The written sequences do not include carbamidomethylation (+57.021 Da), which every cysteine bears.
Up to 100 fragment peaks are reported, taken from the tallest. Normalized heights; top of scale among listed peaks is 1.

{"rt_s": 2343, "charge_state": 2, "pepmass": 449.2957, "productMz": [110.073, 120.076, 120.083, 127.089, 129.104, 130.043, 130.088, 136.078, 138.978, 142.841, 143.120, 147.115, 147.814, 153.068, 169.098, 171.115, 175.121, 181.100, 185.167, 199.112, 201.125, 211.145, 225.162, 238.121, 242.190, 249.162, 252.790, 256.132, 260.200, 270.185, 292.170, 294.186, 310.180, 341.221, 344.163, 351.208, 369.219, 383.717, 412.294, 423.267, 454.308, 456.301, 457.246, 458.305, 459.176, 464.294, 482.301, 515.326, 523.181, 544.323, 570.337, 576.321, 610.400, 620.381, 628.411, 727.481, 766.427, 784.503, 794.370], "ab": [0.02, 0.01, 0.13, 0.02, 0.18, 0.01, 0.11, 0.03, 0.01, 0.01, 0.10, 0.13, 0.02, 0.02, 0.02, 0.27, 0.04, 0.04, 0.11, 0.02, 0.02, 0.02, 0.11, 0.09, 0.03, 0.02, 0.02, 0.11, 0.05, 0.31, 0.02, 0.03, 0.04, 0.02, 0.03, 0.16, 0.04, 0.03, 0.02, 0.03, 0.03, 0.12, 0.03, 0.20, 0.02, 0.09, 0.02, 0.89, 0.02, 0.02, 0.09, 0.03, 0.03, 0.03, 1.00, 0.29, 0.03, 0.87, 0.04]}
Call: LGVLGPTIK
Estimated probability: 99%
Mods: none | Precursor error: +8.2 ppm | Matched intensity: 76% | Bond coverage: 7 of 8 | Source protein: Glutaryl-CoA dehydrogenase, mitochondrial (GCDH, Q92947) | Residues: 103-111 | Order taken from the database: P6-T7
Fragment annotation:
- y1, 147.115
- y2, 260.200
- y4, 458.305
- y5, 515.326
- y6, 628.411
- y7, 727.481
- y8, 784.503
- b2, 171.115
- b3, 270.185
- y1-H2O, 129.104
- y1-NH3, 130.088
- y5-H2O++, 249.162
- y6-H2O, 610.400
- b7-H2O, 620.381
- a2, 143.120
- a3, 242.190
- internal-PT-H2O, 181.100
- internal-PT, 199.112
- internal-GPT-H2O, 238.121
- internal-GPT, 256.132
- internal-LGPT, 369.219

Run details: Species of origin: Homo sapiens. Fragmentation technique: HCD.